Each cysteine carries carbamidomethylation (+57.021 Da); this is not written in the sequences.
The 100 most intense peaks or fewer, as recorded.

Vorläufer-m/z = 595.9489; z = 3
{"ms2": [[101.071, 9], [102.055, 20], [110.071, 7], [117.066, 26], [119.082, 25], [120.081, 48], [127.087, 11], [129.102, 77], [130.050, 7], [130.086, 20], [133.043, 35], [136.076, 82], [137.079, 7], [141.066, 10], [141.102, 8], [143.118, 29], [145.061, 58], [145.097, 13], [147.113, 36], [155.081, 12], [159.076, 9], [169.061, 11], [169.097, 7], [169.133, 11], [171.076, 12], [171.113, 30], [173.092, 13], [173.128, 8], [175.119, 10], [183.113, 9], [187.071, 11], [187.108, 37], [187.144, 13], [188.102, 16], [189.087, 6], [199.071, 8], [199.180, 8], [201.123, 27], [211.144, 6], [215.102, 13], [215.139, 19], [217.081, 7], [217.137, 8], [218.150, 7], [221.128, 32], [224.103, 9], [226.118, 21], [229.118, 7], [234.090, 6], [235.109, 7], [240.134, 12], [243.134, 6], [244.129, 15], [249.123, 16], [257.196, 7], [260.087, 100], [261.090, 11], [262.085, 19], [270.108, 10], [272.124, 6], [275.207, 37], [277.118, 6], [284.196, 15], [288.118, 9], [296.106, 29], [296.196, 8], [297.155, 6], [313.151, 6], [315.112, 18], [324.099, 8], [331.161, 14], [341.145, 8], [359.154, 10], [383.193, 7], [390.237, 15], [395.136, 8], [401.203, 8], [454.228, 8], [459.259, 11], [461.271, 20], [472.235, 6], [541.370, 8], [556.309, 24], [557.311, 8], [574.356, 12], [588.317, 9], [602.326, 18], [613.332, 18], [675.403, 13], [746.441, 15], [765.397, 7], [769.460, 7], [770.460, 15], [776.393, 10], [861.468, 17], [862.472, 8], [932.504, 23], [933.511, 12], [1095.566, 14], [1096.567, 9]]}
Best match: SGDVATCYADATLADKK
Probability correct: 0.99
Other possibilities: none in contention
PTMs: only the fixed ones | Calculated monoisotopic mass: 1784.8251 Da | Bonds covered: 13 of 16 | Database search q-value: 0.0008 | Order not fixed by the main ion series: S1-G2, A5-C7
Identified fragments:
b3	260.087
Imm-Y	136.076
y1-H2O	129.102
b2	145.061
y2	275.207
y3-NH3++	187.108
y1	147.113
Imm-C(cam)	133.043
a2	117.066
y9	932.504
y4	461.271
y1-NH3	130.086
y8	861.468
y7	746.441
y3	390.237
y10	1095.566
a4	331.161
y6	675.403
y9 M+1	933.511
y5	574.356
b3 M+1	261.090
b4	359.154
internal-DAT-H2O	270.108
y10 M+1	1096.567
internal-DAT	288.118
y8 M+1	862.472
internal-DATL	401.203
b4-H2O	341.145
internal-CYA	395.136
Imm-Y M+1	137.079
y2-H2O	257.196
internal-GDV	272.124

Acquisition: Taxonomy: Drosophila melanogaster. For digestion, trypsin was used. Instrument: Q Exactive; fragmentation: HCD.